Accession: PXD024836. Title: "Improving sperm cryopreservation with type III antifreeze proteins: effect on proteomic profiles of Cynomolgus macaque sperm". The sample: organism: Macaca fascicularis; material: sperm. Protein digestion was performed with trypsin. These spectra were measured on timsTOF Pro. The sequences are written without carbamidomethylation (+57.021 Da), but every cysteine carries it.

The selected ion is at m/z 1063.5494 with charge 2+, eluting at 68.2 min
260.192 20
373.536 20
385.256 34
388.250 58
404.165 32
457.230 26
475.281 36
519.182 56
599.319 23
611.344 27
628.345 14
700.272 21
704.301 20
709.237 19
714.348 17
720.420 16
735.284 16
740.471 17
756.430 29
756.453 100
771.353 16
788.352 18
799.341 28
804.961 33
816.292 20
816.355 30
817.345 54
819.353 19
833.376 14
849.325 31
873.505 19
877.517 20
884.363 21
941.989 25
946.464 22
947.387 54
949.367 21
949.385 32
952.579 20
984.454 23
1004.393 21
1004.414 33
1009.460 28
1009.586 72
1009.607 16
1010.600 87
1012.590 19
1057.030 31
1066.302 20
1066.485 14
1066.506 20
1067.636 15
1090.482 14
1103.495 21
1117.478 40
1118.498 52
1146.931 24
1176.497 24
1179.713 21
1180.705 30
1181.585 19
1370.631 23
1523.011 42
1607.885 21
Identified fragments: 260.192 (y2) | 388.250 (y4) | 475.281 (y5) | 756.453 (y8) | 952.579 (y10) | 1009.607 (y11) | 1179.713 (y13) | 1607.885 (y17) | 941.989 (y19 2+) | 404.165 (b4) | 519.182 (b5) | 816.355 (b8) | 947.387 (b9) | 1004.414 (b10) | 1117.478 (b11) | 1370.631 (b14) | 788.352 (a8) | 599.319 (int. PSIMGI)
Shortlist:
* VSGCDPSIMGIGPVPAISGALK (prob. 0.99)
Elemental formula: C92H156N24O29S2
Precursor mass error: -3.2 ppm
Explained intensity: 34%
Peptide ends: one end was not made by the enzyme